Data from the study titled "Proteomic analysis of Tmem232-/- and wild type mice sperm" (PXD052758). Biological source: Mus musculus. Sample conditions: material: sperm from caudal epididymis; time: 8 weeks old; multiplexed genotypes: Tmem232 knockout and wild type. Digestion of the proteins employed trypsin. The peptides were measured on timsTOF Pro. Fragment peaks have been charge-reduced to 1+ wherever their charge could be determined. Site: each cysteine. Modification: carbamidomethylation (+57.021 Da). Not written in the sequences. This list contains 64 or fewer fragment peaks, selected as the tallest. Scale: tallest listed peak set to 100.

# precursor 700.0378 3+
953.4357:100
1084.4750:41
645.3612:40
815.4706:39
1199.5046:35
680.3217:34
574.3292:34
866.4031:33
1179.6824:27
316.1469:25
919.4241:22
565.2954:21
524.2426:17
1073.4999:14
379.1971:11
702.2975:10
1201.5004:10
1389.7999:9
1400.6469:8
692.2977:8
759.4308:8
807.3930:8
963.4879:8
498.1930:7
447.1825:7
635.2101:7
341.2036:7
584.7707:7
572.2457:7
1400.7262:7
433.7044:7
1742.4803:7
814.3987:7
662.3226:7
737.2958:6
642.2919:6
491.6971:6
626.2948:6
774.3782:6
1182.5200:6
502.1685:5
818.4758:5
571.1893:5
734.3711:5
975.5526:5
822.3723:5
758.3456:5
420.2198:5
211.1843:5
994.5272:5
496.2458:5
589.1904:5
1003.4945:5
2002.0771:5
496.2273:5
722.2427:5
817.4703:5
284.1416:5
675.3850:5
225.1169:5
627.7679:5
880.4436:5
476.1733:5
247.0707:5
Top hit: GPP(+15.99)GAQGPPGSPGPLGIAGLTGAR - 35%
Precursor neutral mass: 2097.092 Da
Assigned peaks: 524.24 b6, 574.33 y6, 645.36 y7, 758.35 b9-NH3, 759.43 y17²⁺, 815.47 y9, 919.42 b11, 1073.50 b13, 1179.68 y13